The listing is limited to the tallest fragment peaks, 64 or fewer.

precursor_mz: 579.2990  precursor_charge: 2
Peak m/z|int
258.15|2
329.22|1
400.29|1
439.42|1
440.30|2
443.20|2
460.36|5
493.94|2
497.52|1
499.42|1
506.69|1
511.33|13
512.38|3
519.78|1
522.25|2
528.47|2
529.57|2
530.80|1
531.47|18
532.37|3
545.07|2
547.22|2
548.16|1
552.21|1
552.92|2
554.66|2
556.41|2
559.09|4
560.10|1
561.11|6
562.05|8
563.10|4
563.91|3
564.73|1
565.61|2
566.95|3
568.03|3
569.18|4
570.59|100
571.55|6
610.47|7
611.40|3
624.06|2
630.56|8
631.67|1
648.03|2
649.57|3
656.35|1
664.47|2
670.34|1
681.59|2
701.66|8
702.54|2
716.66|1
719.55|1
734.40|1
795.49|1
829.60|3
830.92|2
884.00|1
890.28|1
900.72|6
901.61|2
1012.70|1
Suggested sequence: QEAQAVANAQK
Assignment confidence: 99%
Monoisotopic mass: 1156.5836 Da | Residues the ladder does not order: Q1-E2, N8-K11
Fragment assignments: 460.36 = y4, 511.33 = b5-NH3, 512.38 = b5-NH3 M+1, 531.47 = y5, 532.37 = y5 M+1, 570.59 = parent-H2O 2+, 610.47 = b6-NH3, 611.40 = b6-NH3 M+1, 630.56 = y6, 631.67 = y6 M+1, 701.66 = y7, 702.54 = y7 M+1, 829.60 = y8, 900.72 = y9, 901.61 = y9 M+1

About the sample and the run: The material is from Selaginella moellendorffii. Experimental condition: run type: fraction series; material: green tissue; extract: native protein extract, size exclusion chromatography; fraction: SEC fraction 05. Digested with trypsin. Instrument used: Orbitrap Fusion Lumos. The fragment scans are low resolution (about ±0.5 m/z).